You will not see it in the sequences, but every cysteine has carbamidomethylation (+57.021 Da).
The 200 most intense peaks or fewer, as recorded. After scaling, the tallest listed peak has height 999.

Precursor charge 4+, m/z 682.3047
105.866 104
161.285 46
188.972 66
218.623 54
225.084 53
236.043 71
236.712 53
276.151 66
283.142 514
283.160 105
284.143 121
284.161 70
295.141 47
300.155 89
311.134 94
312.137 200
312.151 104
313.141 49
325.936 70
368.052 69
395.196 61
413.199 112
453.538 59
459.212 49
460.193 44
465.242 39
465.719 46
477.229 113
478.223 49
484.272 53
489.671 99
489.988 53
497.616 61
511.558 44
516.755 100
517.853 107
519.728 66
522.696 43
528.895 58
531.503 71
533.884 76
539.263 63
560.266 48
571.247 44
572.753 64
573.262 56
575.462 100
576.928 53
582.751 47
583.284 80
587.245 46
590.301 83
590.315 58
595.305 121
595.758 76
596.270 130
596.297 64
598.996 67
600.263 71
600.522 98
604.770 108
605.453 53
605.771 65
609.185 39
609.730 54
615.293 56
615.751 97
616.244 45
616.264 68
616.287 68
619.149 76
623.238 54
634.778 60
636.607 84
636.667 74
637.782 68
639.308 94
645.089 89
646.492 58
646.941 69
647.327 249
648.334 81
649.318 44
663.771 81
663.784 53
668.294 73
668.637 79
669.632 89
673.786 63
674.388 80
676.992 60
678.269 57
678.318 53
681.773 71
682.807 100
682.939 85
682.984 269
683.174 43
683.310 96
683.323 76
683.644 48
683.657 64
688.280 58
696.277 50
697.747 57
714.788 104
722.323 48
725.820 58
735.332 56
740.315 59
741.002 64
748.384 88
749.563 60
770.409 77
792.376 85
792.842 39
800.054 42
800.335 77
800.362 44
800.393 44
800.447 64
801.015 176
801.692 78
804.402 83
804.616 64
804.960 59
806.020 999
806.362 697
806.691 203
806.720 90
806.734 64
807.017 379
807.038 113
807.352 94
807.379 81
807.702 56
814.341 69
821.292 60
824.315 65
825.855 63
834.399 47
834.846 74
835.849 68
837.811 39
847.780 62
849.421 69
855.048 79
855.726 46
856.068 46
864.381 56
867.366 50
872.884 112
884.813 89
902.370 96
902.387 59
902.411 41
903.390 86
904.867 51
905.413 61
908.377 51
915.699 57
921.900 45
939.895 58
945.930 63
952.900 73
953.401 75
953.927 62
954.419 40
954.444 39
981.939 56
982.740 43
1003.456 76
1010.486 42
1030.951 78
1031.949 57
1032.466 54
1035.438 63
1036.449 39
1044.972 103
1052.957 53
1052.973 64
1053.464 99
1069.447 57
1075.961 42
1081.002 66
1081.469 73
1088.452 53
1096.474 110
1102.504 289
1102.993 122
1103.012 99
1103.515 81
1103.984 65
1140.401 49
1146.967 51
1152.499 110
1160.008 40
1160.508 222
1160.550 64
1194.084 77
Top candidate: YFPDVTVTWEVDGTTQTTGIENSK with a potassium ion in place of a proton (+37.956 Da); the site is not settled
Confidence: about even
Fragment ions:
- 283.14: a2
- 284.14: a2 13C
- 311.13: b2
- 459.21: y4-H2O
- 460.19: y4-NH3
- 477.23: y4
- 590.30: y11^2
- 590.32: y5
- 647.33: y6
- 648.33: y6 13C
- 748.38: y7
- 800.34: y15-H2O^2
- 804.40: b7-H2O
- 849.42: y8
- 902.39: y16^2
- 952.90: y17^2
- 953.40: y17^2 13C
- 1052.97: y19^2
- 1102.50: y20^2
- 1103.01: y20^2 13C
- 1103.52: y20^2 13C2
- 1160.01: y21^2

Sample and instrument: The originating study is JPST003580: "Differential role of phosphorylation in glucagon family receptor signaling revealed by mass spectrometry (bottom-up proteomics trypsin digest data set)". This one is from Homo sapiens. Sample conditions: strain: FreeStyle 293-F; material: cells; treatment: vehicle (DMSO); time: 10 min. The proteins had been digested by trypsin.